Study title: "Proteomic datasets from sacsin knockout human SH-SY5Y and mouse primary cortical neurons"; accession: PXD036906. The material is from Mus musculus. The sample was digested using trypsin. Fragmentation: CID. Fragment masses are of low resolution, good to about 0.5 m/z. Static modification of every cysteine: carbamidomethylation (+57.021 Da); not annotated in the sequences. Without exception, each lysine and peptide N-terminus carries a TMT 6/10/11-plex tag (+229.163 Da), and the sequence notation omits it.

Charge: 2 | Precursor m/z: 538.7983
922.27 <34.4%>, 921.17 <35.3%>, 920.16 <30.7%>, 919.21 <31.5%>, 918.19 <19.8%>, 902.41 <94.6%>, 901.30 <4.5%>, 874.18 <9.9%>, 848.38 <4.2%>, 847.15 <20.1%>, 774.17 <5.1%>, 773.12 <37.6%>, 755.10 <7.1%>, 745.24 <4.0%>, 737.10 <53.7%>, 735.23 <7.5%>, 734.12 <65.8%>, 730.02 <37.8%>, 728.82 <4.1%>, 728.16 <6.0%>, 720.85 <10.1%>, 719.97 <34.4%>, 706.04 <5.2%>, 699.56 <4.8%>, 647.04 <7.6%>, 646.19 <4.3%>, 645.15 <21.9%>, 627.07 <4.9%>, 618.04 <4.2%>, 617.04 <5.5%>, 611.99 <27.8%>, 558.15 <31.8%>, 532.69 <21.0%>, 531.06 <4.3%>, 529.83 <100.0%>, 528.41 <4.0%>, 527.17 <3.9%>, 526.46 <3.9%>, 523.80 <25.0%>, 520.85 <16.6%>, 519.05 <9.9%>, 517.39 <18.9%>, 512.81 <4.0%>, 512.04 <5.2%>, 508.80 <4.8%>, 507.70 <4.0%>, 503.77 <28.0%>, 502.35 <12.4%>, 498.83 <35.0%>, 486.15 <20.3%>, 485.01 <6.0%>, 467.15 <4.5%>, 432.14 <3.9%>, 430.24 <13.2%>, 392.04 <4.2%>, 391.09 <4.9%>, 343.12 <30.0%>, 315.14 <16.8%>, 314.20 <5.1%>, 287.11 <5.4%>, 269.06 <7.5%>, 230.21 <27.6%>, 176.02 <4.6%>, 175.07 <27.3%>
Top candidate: LSQSQER, 0.95
Modifications: only the fixed ones
Share of listed intensity explained: 42%
Bond coverage: 6 of 6
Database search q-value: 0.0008
Peak labels: y1+ 175.07 | y2-NH3+ 287.11 | a1+ 315.14 | b1+ 343.12 | b2+ 430.24 | y3+ 432.14 | y4+ 519.05 | parent-H2O++ 529.83 | b3+ 558.15 | b4-H2O+ 627.07 | b4+ 645.15 | b4+ 13C 646.19 | y5+ 647.04 | y6+ 734.12 | y6+ 13C 735.23 | a5+ 745.24 | b5+ 773.12 | b5+ 13C 774.17 | b6+ 902.41